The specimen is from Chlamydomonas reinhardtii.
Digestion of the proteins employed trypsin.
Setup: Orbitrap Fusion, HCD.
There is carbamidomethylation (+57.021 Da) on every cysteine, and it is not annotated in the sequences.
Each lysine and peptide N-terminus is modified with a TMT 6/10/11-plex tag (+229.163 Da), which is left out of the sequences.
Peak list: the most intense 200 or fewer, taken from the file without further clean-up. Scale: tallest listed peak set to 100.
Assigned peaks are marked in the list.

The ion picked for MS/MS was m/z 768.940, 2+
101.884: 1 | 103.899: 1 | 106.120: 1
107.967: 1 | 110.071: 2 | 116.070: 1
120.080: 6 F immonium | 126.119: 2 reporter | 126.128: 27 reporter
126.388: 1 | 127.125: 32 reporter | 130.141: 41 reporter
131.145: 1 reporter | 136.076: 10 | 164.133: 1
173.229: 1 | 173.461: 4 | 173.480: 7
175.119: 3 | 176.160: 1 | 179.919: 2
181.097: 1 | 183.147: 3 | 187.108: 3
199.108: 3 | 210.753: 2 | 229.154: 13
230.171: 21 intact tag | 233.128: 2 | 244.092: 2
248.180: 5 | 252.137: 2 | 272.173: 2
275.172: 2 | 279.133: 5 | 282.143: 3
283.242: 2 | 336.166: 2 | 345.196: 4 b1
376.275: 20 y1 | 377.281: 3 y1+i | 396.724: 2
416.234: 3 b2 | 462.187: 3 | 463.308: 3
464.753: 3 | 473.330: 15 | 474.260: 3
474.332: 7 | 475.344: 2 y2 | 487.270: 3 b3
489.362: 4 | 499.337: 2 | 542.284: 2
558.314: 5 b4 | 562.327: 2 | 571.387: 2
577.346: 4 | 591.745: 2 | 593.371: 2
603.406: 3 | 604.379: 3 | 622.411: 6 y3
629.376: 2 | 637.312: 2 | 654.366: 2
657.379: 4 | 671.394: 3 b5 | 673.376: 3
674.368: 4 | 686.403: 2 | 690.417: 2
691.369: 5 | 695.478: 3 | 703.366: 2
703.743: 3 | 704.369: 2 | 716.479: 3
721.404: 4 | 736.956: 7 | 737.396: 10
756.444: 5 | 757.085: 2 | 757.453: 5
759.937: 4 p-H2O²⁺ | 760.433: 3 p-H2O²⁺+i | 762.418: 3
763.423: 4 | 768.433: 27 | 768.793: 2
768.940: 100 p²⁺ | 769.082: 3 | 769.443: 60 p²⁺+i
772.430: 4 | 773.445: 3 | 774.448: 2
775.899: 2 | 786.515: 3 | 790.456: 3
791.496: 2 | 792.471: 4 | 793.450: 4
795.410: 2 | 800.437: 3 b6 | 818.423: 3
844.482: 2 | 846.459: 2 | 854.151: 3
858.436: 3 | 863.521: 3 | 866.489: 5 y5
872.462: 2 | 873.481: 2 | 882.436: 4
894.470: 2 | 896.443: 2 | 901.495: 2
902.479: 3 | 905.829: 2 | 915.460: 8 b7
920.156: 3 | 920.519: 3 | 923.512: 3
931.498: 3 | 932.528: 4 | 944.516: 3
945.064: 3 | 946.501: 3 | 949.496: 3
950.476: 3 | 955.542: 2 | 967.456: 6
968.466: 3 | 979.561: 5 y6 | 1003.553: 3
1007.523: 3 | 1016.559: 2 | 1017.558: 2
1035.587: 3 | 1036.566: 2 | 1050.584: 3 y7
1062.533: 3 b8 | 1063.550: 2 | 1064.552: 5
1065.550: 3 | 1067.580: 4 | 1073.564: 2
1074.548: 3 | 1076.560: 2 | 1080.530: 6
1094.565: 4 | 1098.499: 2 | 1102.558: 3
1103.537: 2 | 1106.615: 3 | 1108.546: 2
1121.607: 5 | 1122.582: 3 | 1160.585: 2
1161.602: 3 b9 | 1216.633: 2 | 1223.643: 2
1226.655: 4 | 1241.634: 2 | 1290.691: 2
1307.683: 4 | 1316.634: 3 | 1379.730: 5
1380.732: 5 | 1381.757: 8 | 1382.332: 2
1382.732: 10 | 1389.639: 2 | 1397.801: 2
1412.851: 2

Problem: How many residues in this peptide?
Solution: Residues: 10.

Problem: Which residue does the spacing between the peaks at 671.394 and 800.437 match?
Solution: The gap amounts to 129.043; the matching residue is glutamate (E) at residue mass 129.043.

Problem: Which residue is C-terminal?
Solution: It is lysine (K).

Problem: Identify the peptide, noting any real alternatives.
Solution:
#1 DAAAIEDFVK, probability 0.99

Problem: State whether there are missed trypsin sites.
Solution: It has none.

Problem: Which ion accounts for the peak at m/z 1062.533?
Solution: The signal at m/z 1062.533 is annotated b8: the first 8 residues (DAAAIEDF), charge 1+.